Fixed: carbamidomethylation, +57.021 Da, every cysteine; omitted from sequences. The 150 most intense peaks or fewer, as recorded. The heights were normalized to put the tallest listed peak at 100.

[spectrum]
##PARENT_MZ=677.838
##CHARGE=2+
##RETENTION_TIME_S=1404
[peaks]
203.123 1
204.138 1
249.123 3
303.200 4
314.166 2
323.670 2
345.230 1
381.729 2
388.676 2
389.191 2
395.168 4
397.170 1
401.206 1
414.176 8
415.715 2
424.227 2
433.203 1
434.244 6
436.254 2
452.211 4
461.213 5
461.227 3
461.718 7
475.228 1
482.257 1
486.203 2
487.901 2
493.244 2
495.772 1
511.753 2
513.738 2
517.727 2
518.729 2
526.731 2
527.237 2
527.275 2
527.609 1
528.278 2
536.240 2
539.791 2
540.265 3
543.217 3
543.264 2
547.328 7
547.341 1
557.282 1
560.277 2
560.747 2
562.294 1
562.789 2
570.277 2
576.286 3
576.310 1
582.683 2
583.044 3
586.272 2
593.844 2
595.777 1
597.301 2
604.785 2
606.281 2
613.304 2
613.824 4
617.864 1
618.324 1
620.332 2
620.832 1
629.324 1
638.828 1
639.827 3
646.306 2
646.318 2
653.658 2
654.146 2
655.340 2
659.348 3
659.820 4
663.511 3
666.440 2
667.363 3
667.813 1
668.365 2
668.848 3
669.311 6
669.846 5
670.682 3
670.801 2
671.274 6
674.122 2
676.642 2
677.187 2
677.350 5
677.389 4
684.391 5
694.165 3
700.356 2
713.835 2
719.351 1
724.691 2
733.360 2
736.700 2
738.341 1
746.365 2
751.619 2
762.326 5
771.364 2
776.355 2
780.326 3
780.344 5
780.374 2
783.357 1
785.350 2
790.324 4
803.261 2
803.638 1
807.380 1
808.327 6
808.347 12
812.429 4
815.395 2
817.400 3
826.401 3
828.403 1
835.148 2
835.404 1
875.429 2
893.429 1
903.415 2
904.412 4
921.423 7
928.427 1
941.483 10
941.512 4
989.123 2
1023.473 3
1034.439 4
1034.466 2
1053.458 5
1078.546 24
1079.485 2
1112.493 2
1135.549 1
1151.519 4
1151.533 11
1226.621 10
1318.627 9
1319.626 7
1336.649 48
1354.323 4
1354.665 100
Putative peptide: EFHEQHLMVGK
Confidence: 0.99
PTMs: none
Molecular formula: C60H91N17O17S
Monoisotopic mass: 1353.6500 Da
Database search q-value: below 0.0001
Measured neutral mass: 1353.661 Da
Ions assigned: [(249.123, "a2"), (303.200, "y3"), (395.168, "internal HEQ"), (414.176, "b3"), (434.244, "y4"), (452.211, "b7-H2O 2+"), (461.213, "b7 2+"), (517.727, "b8-H2O 2+"), (526.731, "b8 2+"), (527.237, "b8 2+ isotope"), (543.217, "b4"), (547.328, "y5"), (595.777, "b10-H2O 2+"), (604.785, "b10 2+"), (613.304, "y10 2+"), (667.363, "y6-NH3"), (668.365, "y6-NH3 isotope"), (669.311, "precursor-NH3 2+"), (671.274, "b5"), (684.391, "y6"), (780.344, "a6"), (790.324, "b6-H2O"), (808.347, "b6"), (812.429, "y7"), (893.429, "a7"), (903.415, "b7-H2O"), (904.412, "b7-NH3"), (921.423, "b7"), (941.483, "y8"), (1034.439, "b8-H2O"), (1078.546, "y9"), (1151.533, "b9")]

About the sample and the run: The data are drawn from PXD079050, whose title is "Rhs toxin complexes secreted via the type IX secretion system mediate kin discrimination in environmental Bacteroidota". Organism of origin: Chryseobacterium nematophagum. Sample details: material: culture supernatant (secreted proteins); time: overnight culture; extract: TCA precipitation. Protease for the digest: trypsin. Instrument | timsTOF HT.